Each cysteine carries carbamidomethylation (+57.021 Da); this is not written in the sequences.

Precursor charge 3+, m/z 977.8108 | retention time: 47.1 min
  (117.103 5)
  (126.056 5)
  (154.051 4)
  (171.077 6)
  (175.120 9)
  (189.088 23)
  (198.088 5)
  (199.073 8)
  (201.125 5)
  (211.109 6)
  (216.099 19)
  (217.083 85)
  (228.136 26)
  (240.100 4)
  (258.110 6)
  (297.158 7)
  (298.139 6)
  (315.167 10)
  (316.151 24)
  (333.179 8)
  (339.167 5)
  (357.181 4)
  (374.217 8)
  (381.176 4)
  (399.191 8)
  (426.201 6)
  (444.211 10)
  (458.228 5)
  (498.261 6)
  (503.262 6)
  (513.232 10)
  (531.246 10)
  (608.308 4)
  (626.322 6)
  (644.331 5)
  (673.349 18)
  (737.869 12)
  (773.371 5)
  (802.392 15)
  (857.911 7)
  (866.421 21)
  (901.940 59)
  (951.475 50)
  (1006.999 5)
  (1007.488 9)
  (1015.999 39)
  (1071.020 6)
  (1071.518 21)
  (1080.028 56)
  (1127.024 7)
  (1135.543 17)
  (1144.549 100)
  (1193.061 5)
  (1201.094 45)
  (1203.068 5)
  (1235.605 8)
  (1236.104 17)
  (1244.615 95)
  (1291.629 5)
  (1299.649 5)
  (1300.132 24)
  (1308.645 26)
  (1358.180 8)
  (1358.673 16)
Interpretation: SQ(+0.98)VQSLEQEVAQEEGTSQALREEAQR
Reliability: leaning, 70%
Alternative assignments: SQVQ(+0.98)SLEQEVAQEEGTSQALREEAQR (doubtful, 25%)
The fragments leave the site open.
From protein: Centrosomal protein of 85 kDa (CEP85, Q6P2H3)
Position in protein: 595-620
Taxon: Homo sapiens
Matched peaks (best match): 175.12 y1 | 189.09 a2 | 198.09 int(QS-H2O) | 199.07 b2-H2O | 201.13 int(SL) | 216.10 int(QS) | 217.08 b2 | 228.14 int(VQ) | 240.10 int(EQ-H2O) | 258.11 int(EQ) | 297.16 int(VQS-H2O) | 298.14 b3-H2O | 315.17 int(VQS) | 316.15 b3 | 357.18 int(Q(+0.98)VQ) | 374.22 y3 | 426.20 b4-H2O | 444.21 b4 | 458.23 int(QSLE) | 503.26 y4 | 513.23 b5-H2O | 531.25 b5 | 626.32 b6-H2O | 644.33 b6 | 673.35 y12++ | 737.87 y13++ | 773.37 b7 | 802.39 y14++ | 857.91 y15-NH3++ | 866.42 y15++ | 901.94 y16++ | 951.48 y17++ | 1007.00 y18-H2O++ | 1007.49 y18-NH3++ | 1016.00 y18++ | 1071.02 y19-H2O++ | 1071.52 y19-NH3++ | 1080.03 y19++ | 1135.54 y20-H2O++ | 1144.55 y20++ | 1201.09 y21++ | 1235.61 y22-H2O++ | 1236.10 y22-NH3++ | 1244.62 y22++ | 1300.13 y23-NH3++ | 1308.65 y23++ | 1358.18 y24++ | 1358.67 y24++ 13C

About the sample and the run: Sample: Homo sapiens. Protease: trypsin. The technique used to fragment the peptides was HCD.